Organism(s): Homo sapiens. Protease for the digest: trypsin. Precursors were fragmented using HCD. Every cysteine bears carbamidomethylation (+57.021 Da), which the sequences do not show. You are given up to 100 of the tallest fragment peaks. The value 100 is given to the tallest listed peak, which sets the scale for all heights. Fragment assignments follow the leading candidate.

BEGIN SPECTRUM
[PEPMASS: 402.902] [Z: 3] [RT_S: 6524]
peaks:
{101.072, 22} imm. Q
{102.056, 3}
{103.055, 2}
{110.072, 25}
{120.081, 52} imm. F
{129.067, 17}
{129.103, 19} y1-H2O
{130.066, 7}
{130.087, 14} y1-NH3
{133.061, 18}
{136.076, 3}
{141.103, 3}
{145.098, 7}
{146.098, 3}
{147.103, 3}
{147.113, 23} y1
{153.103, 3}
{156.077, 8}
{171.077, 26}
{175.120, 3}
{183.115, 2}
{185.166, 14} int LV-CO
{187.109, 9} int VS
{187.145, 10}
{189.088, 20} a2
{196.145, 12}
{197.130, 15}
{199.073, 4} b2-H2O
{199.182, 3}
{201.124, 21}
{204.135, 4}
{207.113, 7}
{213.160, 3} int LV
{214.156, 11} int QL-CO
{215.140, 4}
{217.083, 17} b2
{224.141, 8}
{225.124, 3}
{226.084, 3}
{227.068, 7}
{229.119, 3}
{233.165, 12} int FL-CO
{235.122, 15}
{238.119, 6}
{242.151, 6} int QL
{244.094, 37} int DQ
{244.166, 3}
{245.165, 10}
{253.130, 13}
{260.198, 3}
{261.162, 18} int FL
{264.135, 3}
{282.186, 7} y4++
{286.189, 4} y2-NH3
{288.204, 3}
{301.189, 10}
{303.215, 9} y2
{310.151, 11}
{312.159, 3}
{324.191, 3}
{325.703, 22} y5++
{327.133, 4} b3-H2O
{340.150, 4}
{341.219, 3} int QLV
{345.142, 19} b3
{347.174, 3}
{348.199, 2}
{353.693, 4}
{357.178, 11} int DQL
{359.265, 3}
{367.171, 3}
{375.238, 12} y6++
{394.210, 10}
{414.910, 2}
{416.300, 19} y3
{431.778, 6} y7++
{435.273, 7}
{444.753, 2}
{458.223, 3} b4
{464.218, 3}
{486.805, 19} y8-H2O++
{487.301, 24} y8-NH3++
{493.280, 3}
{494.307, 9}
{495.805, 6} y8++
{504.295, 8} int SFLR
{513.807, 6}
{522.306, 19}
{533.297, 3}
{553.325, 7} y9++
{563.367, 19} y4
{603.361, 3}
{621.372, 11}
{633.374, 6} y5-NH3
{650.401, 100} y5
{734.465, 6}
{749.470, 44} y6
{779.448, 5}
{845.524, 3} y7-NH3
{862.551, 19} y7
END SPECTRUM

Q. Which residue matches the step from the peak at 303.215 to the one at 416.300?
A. Taking the difference yields 113.085, in agreement with leucine or isoleucine (L/I), residue mass 113.084.

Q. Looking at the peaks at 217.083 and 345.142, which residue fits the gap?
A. The gap comes to 128.059. The residue that fits is glutamine (Q), residue mass 128.059.

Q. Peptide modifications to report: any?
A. Modifications to report: none.

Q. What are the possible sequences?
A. {"TDQLVSFLRK": "high"}

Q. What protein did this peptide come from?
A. Serine/threonine-protein phosphatase 6 regulatory subunit 1 (PPP6R1, Q9UPN7), residues 136 to 145.

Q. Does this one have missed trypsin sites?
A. 1 (after R9).